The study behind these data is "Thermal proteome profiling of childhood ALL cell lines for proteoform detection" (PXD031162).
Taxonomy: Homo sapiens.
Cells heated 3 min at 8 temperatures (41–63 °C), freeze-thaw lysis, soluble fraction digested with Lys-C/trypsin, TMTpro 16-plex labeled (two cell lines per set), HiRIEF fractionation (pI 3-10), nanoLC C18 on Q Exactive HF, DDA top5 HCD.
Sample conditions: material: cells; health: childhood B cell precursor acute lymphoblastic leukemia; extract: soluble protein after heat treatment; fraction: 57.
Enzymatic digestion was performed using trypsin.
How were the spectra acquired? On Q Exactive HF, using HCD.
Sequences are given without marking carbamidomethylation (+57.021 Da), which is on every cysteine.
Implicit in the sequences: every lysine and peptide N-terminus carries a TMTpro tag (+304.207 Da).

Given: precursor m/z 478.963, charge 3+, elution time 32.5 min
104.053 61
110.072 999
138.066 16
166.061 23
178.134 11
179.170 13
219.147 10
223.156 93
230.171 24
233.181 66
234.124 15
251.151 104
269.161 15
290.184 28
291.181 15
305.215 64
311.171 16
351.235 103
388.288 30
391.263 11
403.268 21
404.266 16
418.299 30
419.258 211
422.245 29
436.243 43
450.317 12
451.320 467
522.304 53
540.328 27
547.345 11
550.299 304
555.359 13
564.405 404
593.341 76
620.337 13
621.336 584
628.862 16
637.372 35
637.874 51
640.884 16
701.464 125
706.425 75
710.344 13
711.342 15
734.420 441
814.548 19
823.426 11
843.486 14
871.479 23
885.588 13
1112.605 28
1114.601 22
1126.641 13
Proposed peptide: NMALHLK, confident, 99%
PTMs: only the fixed ones; Chemical formula: C52[13C]14H113N13[15N]4O15S; Monoisotopic mass: 1433.8674 Da; Cleavages seen: 6 of 6; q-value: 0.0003; Protein: Girdin (CCDC88A, Q3V6T2); Measured neutral mass: 1433.867 Da; Stretches of unproven order: none
Peak identities: imm(H) (110.072) | b3 (621.336) | y1 (451.320) | b4 (734.420) | y2 (564.405) | b2 (550.299) | b1 (419.258) | y3 (701.464) | LH internal (251.151) | y3^2+ (351.235) | LH-CO internal (223.156) | a3 (593.341) | a4 (706.425) | tag ion (305.215) | imm(M) (104.053) | a2 (522.304) | b5^2+ (436.243) | b5 (871.479) | y4 (814.548) | a5 (843.486) | y5 (885.588) | a1 (391.263)